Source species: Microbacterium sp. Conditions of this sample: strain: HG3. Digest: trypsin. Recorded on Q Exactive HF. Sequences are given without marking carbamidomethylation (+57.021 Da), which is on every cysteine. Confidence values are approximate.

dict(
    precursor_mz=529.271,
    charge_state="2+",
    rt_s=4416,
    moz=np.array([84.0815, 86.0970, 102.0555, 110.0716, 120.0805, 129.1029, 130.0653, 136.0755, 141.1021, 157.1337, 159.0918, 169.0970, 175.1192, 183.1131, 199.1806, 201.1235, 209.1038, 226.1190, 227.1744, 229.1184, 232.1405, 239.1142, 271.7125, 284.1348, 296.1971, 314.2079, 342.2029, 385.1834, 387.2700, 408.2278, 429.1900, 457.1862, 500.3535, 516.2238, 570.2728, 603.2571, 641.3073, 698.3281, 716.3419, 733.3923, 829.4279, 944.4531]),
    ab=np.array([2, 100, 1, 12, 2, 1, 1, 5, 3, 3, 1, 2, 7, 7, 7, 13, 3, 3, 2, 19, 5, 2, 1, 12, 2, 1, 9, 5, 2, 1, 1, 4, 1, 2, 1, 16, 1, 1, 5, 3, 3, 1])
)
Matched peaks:
- y3 +HAG, 284.13
- y4 +T, 385.18
- y5 +M, 516.22
- y6 +S, 603.26
- y7 +L, 716.34
- y8 +L, 829.43
- y9 +D, 944.45
- b2 +LD, 229.12
- b3 +L, 342.20
- y7-H2O, 698.33
- a2, 201.12
- a3, 314.21
- int. LL-CO, 199.18
- int. HA, 209.10
- int. LL, 227.17
- int. TH, 239.11
- int. SMTH, 457.19
- L/I immonium, 86.10
- H immonium, 110.07
Hits:
- LDLLSMTHAG, 99%
Mods: none
Bond coverage: 7 of 9
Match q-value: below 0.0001
Source protein: Fumarate hydratase class II (aspA, A0A2T7W9S6)